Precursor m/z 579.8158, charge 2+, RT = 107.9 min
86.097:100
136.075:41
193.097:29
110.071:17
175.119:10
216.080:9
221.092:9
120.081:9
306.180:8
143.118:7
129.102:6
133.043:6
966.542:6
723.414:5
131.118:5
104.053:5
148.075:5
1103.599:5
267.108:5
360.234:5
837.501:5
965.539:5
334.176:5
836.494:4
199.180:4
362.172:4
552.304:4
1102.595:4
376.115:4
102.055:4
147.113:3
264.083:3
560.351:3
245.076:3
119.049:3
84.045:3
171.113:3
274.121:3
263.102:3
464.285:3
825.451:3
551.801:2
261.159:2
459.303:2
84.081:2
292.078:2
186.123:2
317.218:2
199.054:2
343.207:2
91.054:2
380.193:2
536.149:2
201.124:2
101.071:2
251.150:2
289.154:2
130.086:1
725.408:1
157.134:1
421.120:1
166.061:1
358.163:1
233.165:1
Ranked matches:
#1 [+57.0215]-YLDFVFAVK - 45%
#2 something unlisted - 55%
Fragment annotation:
86.097:100 imm. L/I
136.075:41 imm. Y
193.097:29 a1
110.071:17 none
175.119:10 none
216.080:9 none
221.092:9 b1
120.081:9 imm. F
306.180:8 a2
143.118:7 int(AV-28)
129.102:6 y1-18
133.043:6 none
966.542:6 none
723.414:5 none
131.118:5 none
104.053:5 none
148.075:5 none
1103.599:5 none
267.108:5 none
360.234:5 none
837.501:5 none
965.539:5 none
334.176:5 b2
836.494:4 none
199.180:4 none
362.172:4 int(DFV)
552.304:4 none
1102.595:4 none
376.115:4 none
102.055:4 none
147.113:3 y1
264.083:3 none
560.351:3 none
245.076:3 none
119.049:3 none
84.045:3 none
171.113:3 int(AV)
274.121:3 none
263.102:3 int(DF)
464.285:3 y4
825.451:3 y7
551.801:2 none
261.159:2 none
459.303:2 none
84.081:2 imm. K-17
292.078:2 none
186.123:2 none
317.218:2 y3
199.054:2 none
343.207:2 none
91.054:2 none
380.193:2 none
536.149:2 none
201.124:2 none
101.071:2 none
251.150:2 none
289.154:2 none
130.086:1 y1-17
725.408:1 none
157.134:1 none
421.120:1 none
166.061:1 none
358.163:1 none
233.165:1 none

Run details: The sample analysed here came from Homo sapiens. Sample conditions: strain: SW1710; material: cultured cells; genotype: HDAC5 overexpression (lentiviral); health: urothelial carcinoma; medium: DMEM GlutaMAX with 10% fetal calf serum. Enzymatic digestion was performed using trypsin. These are HCD spectra acquired on Q Exactive.